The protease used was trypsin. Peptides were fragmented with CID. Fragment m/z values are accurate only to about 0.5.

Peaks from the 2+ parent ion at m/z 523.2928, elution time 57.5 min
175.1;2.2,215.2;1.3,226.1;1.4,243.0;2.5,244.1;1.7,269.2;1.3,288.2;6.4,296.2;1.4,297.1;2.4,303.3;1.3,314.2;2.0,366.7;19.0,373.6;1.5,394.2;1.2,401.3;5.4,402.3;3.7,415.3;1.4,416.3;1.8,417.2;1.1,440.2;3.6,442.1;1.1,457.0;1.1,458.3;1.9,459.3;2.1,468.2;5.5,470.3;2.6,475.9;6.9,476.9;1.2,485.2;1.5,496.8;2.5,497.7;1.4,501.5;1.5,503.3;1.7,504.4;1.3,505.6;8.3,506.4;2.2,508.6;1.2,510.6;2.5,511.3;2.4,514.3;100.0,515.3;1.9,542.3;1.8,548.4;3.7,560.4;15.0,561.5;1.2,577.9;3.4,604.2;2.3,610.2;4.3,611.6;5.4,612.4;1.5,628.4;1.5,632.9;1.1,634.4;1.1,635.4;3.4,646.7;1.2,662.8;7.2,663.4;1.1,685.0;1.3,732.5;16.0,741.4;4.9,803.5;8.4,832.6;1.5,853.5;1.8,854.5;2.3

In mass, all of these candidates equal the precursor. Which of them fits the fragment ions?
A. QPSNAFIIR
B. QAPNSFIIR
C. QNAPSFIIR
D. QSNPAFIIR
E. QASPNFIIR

Answer C: QNAPSFIIR. The number of matched b and y ions is 6 for A, 7 for B, 12 for C, 6 for D and 6 for E.

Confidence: secure
Assigned peaks:
175.1 y(1)
288.2 y(2)
401.3 y(3)
548.4 y(4)
635.4 y(5)
732.5 y(6)
366.7 y(6) 2+
803.5 y(7)
459.3 y(8) 2+
243.0 b(2)
314.2 b(3)
297.1 b(3)-NH3
741.4 b(7)-NH3
854.5 b(8)-NH3
470.3 a(5)
514.3 parent-H2O 2+